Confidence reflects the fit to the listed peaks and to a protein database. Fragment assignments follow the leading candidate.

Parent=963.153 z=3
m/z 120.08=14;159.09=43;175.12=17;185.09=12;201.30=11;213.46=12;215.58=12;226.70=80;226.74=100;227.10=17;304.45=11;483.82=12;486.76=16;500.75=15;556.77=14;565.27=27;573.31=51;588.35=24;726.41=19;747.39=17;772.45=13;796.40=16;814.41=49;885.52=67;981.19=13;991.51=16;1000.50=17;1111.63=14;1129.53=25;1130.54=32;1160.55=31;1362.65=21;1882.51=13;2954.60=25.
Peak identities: y1 +R at 175.12; y11 at 1160.55; y13 +TT at 1362.65; b3 +[+229.1629]-DLD at 573.31; b6 +PSG at 814.41; b7 +W at 1000.50; b8 +E at 1129.53; b6-H2O at 796.40; Imm-W at 159.09; b8 13C at 1130.54
Putative peptide: [+229.1629]-DLDPSGWELALVTTPSNDISAATER
Reliability: 90%
PTMs: a TMT 6/10/11-plex tag on the N-terminus | Theoretical neutral mass: 2886.4450 Da | Share of listed intensity explained: 34% | Bond coverage: 7 of 24 | Residues whose order the peaks leave open: D1-D3, P4-G6, L9-V12, P15-E24

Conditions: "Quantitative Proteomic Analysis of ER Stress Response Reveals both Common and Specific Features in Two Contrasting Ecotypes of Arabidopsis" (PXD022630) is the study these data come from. Source species: Arabidopsis thaliana. Recorded for this sample: material: whole seedlings. Proteins were digested with trypsin. Instrument = Q Exactive; fragmentation = HCD.